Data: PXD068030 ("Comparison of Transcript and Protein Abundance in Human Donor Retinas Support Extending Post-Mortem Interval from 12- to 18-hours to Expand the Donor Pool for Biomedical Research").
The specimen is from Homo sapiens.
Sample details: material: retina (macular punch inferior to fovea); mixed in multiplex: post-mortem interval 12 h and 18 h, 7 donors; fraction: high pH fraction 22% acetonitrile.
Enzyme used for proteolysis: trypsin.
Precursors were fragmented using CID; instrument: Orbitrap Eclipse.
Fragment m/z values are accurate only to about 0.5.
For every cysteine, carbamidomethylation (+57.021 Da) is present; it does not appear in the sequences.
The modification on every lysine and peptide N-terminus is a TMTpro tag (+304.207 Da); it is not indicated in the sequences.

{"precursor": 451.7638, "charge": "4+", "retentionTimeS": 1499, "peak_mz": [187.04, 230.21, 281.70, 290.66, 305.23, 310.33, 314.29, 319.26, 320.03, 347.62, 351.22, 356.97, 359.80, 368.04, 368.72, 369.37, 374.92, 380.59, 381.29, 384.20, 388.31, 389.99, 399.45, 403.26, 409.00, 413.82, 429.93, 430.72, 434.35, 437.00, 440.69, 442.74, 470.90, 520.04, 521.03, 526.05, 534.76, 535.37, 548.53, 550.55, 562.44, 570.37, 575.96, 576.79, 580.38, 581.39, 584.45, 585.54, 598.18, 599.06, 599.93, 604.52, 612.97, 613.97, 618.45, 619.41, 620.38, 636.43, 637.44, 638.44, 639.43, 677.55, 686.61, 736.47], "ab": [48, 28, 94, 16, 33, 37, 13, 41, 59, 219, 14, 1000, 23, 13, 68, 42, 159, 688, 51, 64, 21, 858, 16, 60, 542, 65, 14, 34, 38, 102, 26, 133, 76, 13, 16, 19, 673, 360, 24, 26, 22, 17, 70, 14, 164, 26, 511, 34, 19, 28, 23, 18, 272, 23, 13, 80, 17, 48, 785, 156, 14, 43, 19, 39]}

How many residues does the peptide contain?
Residues: 10.

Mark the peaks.
580.38 → y2
637.44 → y3
736.47 → y4
470.90 → b5(2+)
534.76 → b6(2+)
356.97 → b6(3+)
584.45 → b7(2+)
389.99 → b7(3+)
612.97 → b8(2+)
409.00 → b8(3+)
677.55 → b9(2+)
562.44 → y2-18
619.41 → y3-18
442.74 → y9-18(3+)
581.39 → y2 isotope
620.38 → y3-18 isotope
638.44 → y3 isotope

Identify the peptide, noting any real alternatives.
1) RVEHNQVGEK, probability 98%